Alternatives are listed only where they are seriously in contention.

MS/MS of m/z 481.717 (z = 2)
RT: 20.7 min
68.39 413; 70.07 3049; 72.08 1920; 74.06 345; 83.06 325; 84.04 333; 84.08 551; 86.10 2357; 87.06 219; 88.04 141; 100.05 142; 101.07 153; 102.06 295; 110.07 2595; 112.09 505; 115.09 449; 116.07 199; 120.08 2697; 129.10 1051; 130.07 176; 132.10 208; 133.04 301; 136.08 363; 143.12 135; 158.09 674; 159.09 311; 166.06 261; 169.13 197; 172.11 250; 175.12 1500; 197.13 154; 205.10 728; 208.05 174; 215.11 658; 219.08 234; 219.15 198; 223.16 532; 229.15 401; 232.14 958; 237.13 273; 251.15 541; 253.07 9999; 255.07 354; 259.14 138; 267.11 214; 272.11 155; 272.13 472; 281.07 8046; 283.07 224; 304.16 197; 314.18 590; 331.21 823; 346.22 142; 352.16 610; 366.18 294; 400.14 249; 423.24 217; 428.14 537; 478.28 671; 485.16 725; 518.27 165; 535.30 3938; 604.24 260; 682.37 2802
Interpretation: C(+39.99)HFGFVGR
Confidence: likely
Could also be: none in contention
Ions assigned: 72.08 is V immonium | 110.07 is H immonium | 112.09 is R-NH3 immonium | 120.08 is F immonium | 158.09 is y1-NH3 | 175.12 is y1 | 205.10 is internal FG | 215.11 is y2-NH3 | 232.14 is y2 | 253.07 is a2 | 281.07 is b2 | 304.16 is internal GFV | 314.18 is y3-NH3 | 331.21 is y3 | 352.16 is internal FGF | 400.14 is a3 | 428.14 is b3 | 478.28 is y4 | 485.16 is b4 | 518.27 is y5-NH3 | 535.30 is y5 | 682.37 is y6

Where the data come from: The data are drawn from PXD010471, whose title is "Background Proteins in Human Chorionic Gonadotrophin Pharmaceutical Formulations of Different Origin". The sample was obtained from Homo sapiens. The digestion used trypsin. Recorded with HCD fragmentation (instrument: Q Exactive).